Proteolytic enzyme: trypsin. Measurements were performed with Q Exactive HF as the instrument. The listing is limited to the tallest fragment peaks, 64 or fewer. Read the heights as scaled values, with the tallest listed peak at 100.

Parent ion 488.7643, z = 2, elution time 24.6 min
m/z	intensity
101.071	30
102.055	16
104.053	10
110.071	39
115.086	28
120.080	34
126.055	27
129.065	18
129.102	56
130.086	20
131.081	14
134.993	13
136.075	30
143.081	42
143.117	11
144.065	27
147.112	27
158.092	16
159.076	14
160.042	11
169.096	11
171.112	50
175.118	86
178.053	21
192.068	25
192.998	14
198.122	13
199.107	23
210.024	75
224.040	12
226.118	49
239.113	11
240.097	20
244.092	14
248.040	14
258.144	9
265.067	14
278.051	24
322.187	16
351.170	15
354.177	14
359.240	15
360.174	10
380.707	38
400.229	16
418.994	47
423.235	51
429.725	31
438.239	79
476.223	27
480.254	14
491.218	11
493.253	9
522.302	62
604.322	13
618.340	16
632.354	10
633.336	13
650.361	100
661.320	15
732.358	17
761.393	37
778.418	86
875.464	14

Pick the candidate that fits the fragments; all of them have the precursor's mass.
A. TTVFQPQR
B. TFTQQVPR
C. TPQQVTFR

Choice C (TPQQVTFR). A count of matched b and y ions gives 4 for A, 3 for B and 9 for C.

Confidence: secure, 99%
Interpreted peaks:
175.118  y1 +R
322.187  y2 +F
423.235  y3 +T
522.302  y4 +V
650.361  y5 +Q
778.418  y6 +Q
875.464  y7 +P
438.239  y7^2
199.107  b2 +TP
158.092  y1-17
632.354  y5-18
633.336  y5-17
761.393  y6-17
380.707  y6-18^2
429.725  y7-17^2
171.112  a2
480.254  parent-17^2
198.122  internal PQ-28
226.118  internal PQ
354.177  internal PQQ
101.071  immonium Q
120.080  immonium F
Probably co-isolated: RGFDKDEMQAIR (3+), giving y3 359.240, b4 476.223, b5 604.322, y5 618.340